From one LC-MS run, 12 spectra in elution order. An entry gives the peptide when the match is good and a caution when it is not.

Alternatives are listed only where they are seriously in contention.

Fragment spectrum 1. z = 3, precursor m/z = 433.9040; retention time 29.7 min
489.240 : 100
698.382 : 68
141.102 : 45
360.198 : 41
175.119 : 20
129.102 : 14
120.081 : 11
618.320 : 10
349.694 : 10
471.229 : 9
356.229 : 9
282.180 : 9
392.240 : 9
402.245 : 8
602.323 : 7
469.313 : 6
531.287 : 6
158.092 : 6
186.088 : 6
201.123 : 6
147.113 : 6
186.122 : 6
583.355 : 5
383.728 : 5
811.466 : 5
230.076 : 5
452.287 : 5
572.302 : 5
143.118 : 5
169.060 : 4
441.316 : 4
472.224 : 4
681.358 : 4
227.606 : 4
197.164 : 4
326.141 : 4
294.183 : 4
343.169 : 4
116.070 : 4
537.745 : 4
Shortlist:
1. K(+57.02)LGINDIEGQR | 45%
2. (+57.02)-KLGINDIEGQR | 30%
3. something else | 25%
Ions assigned (first sequence):
141.10	b2-H2O++
158.09	y1-NH3
175.12	y1
186.09	internal-GQ
230.08	internal-ND
282.18	b2-NH3
343.17	y3-NH3
349.69	b6++
356.23	b3
360.20	y3
441.32	a4
452.29	b4-NH3
469.31	b4
471.23	y4-H2O
489.24	y4
583.36	b5
602.32	y5
681.36	b6-NH3
698.38	b6
811.47	b7

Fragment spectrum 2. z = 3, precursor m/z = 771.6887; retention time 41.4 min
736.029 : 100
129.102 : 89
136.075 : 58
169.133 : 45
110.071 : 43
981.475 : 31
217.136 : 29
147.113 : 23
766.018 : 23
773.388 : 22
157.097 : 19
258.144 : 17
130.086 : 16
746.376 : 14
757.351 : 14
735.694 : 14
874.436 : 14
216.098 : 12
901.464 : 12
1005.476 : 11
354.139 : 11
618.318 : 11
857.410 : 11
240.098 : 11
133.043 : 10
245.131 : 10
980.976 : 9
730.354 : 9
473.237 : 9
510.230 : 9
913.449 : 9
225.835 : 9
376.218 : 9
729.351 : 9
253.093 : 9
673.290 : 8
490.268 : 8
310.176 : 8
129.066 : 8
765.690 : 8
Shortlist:
1. (+43.01)-ITDHYKEYSQMQQQNTQK | 85%
2. something else | 15%
Mass error: -2.1 ppm
Source protein: PHD finger protein 10 (PHF10, Q8WUB8)
Position in protein: 173-190
Taxon: Homo sapiens
Ions assigned:
110.07	H immonium
129.10	a1
130.09	y1-NH3
136.08	Y immonium
147.11	y1
157.10	b1
216.10	internal-SQ
253.09	internal-DH
258.14	b2
354.14	internal-TDH
376.22	y3
473.24	y4-NH3
510.23	b4
618.32	y5
673.29	b5
729.35	y6-NH3
746.38	y6
765.69	p-H2O+++
766.02	p-NH3+++
857.41	y7-NH3
874.44	y7
1005.48	y8

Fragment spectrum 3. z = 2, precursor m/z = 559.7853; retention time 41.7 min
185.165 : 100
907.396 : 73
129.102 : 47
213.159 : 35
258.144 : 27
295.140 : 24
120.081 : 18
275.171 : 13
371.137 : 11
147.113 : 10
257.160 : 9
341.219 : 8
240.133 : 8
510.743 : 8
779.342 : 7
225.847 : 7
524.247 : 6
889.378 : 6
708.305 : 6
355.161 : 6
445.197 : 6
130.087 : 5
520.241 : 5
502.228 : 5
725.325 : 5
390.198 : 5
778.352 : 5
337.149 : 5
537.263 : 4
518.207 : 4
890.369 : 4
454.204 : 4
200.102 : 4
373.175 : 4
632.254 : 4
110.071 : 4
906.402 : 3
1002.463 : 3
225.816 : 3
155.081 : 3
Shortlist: no peptide assigned

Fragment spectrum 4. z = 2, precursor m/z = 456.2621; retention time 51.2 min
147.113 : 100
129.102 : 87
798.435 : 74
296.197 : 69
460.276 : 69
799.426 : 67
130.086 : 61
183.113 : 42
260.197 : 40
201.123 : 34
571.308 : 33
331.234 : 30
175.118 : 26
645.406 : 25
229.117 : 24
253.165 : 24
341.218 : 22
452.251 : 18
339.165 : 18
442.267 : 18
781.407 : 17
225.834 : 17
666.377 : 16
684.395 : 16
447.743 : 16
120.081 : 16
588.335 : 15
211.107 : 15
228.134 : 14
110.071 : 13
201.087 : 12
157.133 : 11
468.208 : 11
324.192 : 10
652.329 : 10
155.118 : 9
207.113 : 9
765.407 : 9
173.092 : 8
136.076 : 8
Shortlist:
1. LD(-18.01)IQEALK | 90%
Mass error: -3.0 ppm
Source protein: SWI/SNF-related matrix-associated actin-dependent regulator of chromatin subfamily D member 1 (SMARCD1, Q96GM5)
Position in protein: 166-173
Taxon: Homo sapiens
Ions assigned:
129.10	y1-H2O
130.09	y1-NH3
147.11	y1
173.09	internal-EA-CO
183.11	a2
201.09	internal-EA
211.11	b2
260.20	y2
296.20	a3
324.19	b3
331.23	y3
339.17	internal-D(-18.01)IQ
442.27	y4-H2O
452.25	b4
460.28	y4
468.21	internal-D(-18.01)IQE
571.31	y5-NH3
588.34	y5
652.33	b6
684.40	y6-NH3
765.41	b7
781.41	y7-NH3
798.44	y7

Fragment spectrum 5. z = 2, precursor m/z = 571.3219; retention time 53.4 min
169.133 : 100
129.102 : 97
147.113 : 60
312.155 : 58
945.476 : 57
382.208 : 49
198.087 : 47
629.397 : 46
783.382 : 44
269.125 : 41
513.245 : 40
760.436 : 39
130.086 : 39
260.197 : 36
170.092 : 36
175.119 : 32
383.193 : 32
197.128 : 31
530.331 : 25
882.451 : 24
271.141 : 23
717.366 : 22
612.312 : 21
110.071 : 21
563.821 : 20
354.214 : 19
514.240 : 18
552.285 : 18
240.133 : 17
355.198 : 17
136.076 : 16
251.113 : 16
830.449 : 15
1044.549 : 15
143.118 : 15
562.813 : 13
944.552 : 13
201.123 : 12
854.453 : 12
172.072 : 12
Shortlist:
1. QS(-18.01)ALMVNGVLK | 85%
2. something else | 15%
Mass error: -2.9 ppm
Source protein: SWI/SNF-related matrix-associated actin-dependent regulator of chromatin subfamily A member 4 (SMARCA4, P51532)
Position in protein: 745-755
Taxon: Homo sapiens
Ions assigned:
129.10	y1-H2O
130.09	y1-NH3
147.11	y1
170.09	a2
172.07	internal-NG
198.09	b2
251.11	b3-H2O
260.20	y2
269.13	b3
271.14	internal-VNG
354.21	a4
382.21	b4
513.25	b5
530.33	y5
562.81	p-NH3++
612.31	b6
629.40	y6
760.44	y7
783.38	b8
854.45	a9
882.45	b9
944.55	y9

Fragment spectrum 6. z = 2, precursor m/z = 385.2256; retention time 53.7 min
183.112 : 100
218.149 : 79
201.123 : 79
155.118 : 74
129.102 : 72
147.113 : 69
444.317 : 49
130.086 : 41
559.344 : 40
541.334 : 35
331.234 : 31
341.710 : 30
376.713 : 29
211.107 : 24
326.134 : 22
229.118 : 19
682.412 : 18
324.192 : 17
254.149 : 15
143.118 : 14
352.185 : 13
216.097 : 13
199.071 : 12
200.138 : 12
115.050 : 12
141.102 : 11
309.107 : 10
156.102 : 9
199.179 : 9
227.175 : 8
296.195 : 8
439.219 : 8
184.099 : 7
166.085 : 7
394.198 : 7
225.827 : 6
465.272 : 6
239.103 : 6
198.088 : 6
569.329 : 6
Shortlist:
1. D(-18.01)IDLLAK | 65%
2. DID(-18.01)LLAK | 25%
Source protein: Protein polybromo-1 (PBRM1, Q86U86)
Position in protein: 251-257
Taxon: Homo sapiens
Ions assigned (first sequence):
129.10	y1-H2O
130.09	y1-NH3
147.11	y1
183.11	a2
199.18	internal-LL-CO
200.14	y2-H2O
201.12	y2-NH3
211.11	b2
218.15	y2
227.18	internal-LL
229.12	internal-ID
326.13	b3
331.23	y3
376.71	p-NH3++
439.22	b4
444.32	y4
541.33	y5-H2O
559.34	y5

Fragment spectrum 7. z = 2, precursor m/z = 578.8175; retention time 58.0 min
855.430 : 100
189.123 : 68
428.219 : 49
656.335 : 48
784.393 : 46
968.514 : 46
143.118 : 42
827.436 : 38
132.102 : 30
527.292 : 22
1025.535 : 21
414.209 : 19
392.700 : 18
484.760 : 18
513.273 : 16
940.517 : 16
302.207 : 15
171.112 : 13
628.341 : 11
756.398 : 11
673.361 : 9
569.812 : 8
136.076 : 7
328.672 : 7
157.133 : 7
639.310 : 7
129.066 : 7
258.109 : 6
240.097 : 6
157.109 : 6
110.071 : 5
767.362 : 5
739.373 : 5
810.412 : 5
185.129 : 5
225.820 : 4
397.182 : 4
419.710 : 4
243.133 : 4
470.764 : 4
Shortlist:
1. RQELEQALGI | 99%
Mass error: -3.7 ppm
Source protein: SWI/SNF-related matrix-associated actin-dependent regulator of chromatin subfamily D member 1 (SMARCD1, Q96GM5)
Position in protein: 503-512
Taxon: Homo sapiens
Specificity: one end was not made by the enzyme
Ions assigned:
132.10	y1
157.13	internal-AL-CO
171.11	y2-H2O
185.13	internal-AL
189.12	y2
240.10	internal-QE-H2O
243.13	internal-EL
258.11	internal-QE
302.21	y3
328.67	b5++
392.70	b6++
397.18	b3-NH3
414.21	b3
419.71	b7-NH3++
428.22	b7++
484.76	b8++
513.27	b9++
527.29	b4
569.81	p-H2O++
628.34	a5
639.31	b5-NH3
656.34	b5
756.40	a6
767.36	b6-NH3
784.39	b6
827.44	a7
855.43	b7
940.52	a8
968.51	b8
1025.54	b9

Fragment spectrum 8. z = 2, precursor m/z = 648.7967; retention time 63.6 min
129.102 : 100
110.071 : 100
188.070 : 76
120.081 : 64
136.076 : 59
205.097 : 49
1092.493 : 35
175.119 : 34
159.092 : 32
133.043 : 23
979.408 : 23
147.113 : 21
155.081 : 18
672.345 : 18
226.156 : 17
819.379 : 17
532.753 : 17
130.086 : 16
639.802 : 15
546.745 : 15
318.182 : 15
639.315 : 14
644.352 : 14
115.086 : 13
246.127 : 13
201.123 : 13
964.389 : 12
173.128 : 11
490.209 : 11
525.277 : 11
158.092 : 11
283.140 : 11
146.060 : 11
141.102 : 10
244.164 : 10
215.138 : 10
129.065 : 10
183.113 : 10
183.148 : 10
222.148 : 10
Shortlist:
1. KPGQNFM(+15.99)C(+57.02)LW | 99%
Mass error: -0.2 ppm
Source protein: AT-rich interactive domain-containing protein 2 (ARID2, Q68CP9)
Position in protein: 1627-1636
Taxon: Homo sapiens
Specificity: one end was not made by the enzyme
Ions assigned:
120.08	F immonium
133.04	C(cam) immonium
159.09	W immonium
205.10	y1
226.16	b2
283.14	internal-PGQ
318.18	y2
490.21	b8++
525.28	b5
546.75	b9++
644.35	a6
672.35	b6
819.38	b7
979.41	b8
1092.49	b9

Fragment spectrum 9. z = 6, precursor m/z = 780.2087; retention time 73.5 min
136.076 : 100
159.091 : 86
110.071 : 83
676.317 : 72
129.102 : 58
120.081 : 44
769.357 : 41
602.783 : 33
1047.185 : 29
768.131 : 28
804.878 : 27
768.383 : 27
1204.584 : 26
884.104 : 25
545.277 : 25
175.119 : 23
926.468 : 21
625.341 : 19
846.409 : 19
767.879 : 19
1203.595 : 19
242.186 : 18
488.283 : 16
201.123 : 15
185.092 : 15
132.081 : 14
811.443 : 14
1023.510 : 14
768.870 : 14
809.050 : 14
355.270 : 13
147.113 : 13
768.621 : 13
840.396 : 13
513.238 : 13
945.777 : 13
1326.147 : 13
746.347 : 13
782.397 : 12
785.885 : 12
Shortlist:
1. GEQTKNPDLHEDNVTEQTHHIIIPSYAAWFDYN(+0.98)SVHAIER | 90%
Mass error: +1.7 ppm
Source protein: SWI/SNF complex subunit SMARCC2 (SMARCC2, Q8TAQ2)
Position in protein: 404-443
Taxon: Homo sapiens
Ions assigned:
110.07	H immonium
120.08	F immonium
136.08	Y immonium
159.09	W immonium
175.12	y1
185.09	internal-PS
201.12	internal-VT
488.28	y4
513.24	y12+++
545.28	y9++
602.78	y10++
625.34	y5
676.32	y11++
769.36	y12++
804.88	y13++
811.44	y7
840.40	y14++
846.41	b22+++
884.10	b23+++
926.47	y8
1047.19	b28+++

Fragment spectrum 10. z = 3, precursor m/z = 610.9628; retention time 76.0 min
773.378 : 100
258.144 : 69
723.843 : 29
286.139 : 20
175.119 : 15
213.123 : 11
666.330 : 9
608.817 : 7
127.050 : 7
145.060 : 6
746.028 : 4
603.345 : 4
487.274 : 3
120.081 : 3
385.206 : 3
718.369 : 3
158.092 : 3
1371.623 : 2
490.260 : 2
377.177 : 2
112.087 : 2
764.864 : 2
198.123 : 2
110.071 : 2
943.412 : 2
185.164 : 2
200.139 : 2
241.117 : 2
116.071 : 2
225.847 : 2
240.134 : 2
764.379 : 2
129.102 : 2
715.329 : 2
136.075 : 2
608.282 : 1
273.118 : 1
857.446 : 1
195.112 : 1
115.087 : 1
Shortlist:
1. (+57.02)-DIVDDNEVRDLISDR | 55%
2. D(+57.02)IVDDNEVRDLISDR | 15%
3. something else | 30%
Ions assigned (first sequence):
112.09	R-NH3 immonium
145.06	a1
158.09	y1-NH3
175.12	y1
258.14	a2
273.12	y2-NH3
286.14	b2
377.18	y3
385.21	b3
487.27	y8++
490.26	y4
603.35	y5
608.82	y10++
666.33	y11++
715.33	y12-NH3++
718.37	y6
723.84	y12++
764.38	y13-H2O++
764.86	y13-NH3++
773.38	y13++
857.45	y7-NH3

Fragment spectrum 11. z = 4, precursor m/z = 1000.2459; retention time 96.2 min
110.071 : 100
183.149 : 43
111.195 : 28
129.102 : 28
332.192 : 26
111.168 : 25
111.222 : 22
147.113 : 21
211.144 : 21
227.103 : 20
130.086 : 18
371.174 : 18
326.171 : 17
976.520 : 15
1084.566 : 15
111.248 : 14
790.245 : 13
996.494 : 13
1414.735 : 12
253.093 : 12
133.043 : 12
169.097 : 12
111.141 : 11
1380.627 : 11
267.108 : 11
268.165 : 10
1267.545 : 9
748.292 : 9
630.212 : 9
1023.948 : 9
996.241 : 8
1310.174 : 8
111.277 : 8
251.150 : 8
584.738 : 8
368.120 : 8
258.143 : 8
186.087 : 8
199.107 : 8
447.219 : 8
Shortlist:
1. PLC(+57.02)FDDHDPAVIHENASQPEVLVPIRLDMEIDGQK | 90%
Mass error: +4.9 ppm
Source protein: SWI/SNF-related matrix-associated actin-dependent regulator of chromatin subfamily B member 1 (SMARCB1, Q12824)
Position in protein: 165-199
Taxon: Homo sapiens
Specificity: one end was not made by the enzyme
Ions assigned:
110.07	H immonium
129.10	y1-H2O
130.09	y1-NH3
133.04	C(cam) immonium
147.11	y1
169.10	internal-PA
183.15	a2
186.09	internal-NA
199.11	internal-PE-CO
211.14	b2
227.10	internal-PE
251.15	internal-IH
253.09	internal-DH
258.14	y2-NH3
267.11	internal-HE
268.17	internal-PAV
326.17	internal-PEV
332.19	y3
368.12	internal-DDH
371.17	b3
447.22	y4
584.74	b10++
748.29	b6
976.52	y17++
1023.95	b18++
1267.55	b11
1380.63	b12
1414.74	y12

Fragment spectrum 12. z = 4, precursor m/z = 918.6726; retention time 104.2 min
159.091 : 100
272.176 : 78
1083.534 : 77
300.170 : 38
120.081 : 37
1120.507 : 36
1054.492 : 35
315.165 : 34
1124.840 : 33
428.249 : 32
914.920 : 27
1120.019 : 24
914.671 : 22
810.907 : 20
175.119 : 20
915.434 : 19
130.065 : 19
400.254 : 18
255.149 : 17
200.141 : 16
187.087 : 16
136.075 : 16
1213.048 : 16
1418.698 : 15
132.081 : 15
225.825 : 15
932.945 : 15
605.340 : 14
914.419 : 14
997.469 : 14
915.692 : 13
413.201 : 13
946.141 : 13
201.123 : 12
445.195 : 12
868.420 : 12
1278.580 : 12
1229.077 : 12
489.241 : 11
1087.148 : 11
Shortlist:
1. WILDTDIFNEWMNEEDYEVD(-18.01)ENRKPVSFR | 15%
2. WILDTDIFNEWMNEEDYE(-18.01)VDENRKPVSFR | 10%
3. WILDTDIFNEWMNEEDYEVDE(-18.01)NRKPVSFR | 10%
4. something else | 65%
Ions assigned (first sequence):
120.08	F immonium
136.08	Y immonium
159.09	W immonium
175.12	y1
272.18	a2
300.17	b2
445.20	internal-LDTD
605.34	y5
810.91	y13++
868.42	y14++
914.42	p-NH3++++
914.67	p-NH3++++ iso1
914.92	p-NH3++++ iso2
932.95	y15++
997.47	y16++
1054.49	y17++
1087.15	y26+++
1120.02	y18++
1124.84	y27+++
1213.05	y19++

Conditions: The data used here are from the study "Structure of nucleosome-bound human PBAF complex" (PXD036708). This one is from Homo sapiens. PBAF (expressed in Expi293F cells) mixed 1:1 with acetylated nucleosome plus ADP-BeF3, cross-linked with DSS, acetone precipitated, reduced, alkylated, trypsin digested, C18 desalted; EASY-nLC, Q Exactive DDA, pLink2 analysis. Sample details: strain: Expi293F; material: purified recombinant PBAF complex bound to acetylated nucleosome; treatment: DSS cross-linking with ADP-BeF3. The digest was prepared with trypsin. Fragment spectra were generated by HCD and measured on Q Exactive.